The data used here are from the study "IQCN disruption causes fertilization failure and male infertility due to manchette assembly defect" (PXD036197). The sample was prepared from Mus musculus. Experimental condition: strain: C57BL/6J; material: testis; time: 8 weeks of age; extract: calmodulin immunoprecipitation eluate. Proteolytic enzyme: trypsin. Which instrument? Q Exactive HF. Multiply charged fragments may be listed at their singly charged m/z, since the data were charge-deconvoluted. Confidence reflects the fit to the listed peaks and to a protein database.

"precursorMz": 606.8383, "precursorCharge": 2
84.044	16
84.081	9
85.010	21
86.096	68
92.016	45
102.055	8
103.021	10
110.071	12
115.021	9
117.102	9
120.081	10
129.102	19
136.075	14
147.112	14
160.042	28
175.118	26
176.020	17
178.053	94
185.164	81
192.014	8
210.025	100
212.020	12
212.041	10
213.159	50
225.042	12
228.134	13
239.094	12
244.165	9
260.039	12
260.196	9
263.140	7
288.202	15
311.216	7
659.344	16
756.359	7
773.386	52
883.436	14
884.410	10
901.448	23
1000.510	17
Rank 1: LVVQNNEQLR
P(correct): 0.99
PTMs: none | Elemental formula: C51H89N17O17 | Precursor mass error: -0.2 ppm | Share of listed intensity explained: 45% | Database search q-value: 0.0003 | Measured neutral mass: 1211.662 Da
Annotation:
ion	m/z
y1 +R	175.118
y2 +L	288.202
y5 +NEQ	659.344
y6 +N	773.386
y7 +Q	901.448
y8 +V	1000.510
b2 +LV	213.159
y6-NH3	756.359
y7-H2O	883.436
y7-NH3	884.410
a2	185.164
int. VQ	228.134
imm(E-H2O)	84.044
imm(L/I)	86.096
imm(E)	102.055